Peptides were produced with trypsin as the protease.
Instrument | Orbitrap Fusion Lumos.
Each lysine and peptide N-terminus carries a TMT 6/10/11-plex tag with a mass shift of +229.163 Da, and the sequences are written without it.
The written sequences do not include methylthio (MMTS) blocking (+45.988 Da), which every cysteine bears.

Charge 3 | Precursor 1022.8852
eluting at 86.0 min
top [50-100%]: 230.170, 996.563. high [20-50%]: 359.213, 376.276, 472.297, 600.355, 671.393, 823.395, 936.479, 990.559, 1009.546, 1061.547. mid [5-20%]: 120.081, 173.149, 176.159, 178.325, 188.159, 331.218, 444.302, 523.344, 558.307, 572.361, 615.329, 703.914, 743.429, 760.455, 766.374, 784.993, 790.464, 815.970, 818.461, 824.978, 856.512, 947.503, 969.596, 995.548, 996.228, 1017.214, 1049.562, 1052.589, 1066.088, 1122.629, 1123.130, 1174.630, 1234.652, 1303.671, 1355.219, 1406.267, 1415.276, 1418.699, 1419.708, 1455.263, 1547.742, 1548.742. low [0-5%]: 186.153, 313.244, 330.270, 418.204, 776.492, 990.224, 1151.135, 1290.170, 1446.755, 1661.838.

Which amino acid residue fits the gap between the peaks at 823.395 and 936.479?
A gap of 113.084 fits leucine or isoleucine (L/I), residue mass 113.084.

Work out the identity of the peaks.
376.28 y_1, 523.34 y_2, 766.37 y_3, 823.40 y_4, 936.48 y_5, 1049.56 y_6, 703.91 y_7^2, 760.46 y_8^2, 824.98 y_9^2, 359.21 b_1, 472.30 b_2, 600.36 b_3, 671.39 b_4, 818.46 b_5, 947.50 b_6, 1061.55 b_7, 1174.63 b_8, 1303.67 b_9, 1418.70 b_10, 1547.74 b_11, 1009.55 b_13^2, 1066.09 b_14^2, 1122.63 b_15^2, 1151.14 b_16^2, 815.97 y_9-H2O^2, 331.22 a_1, 444.30 a_2, 572.36 a_3, 790.46 a_5, 990.22 p-H3PO4^3, 1017.21 p-NH3^3, 120.08 immonium F, 230.17 tag ion, 1123.13 b_15^2 M+1, 1419.71 b_10 M+1, 1548.74 b_11 M+1

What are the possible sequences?
* ELQAFENIEDEIKLIGY[Phospho]FK (confident)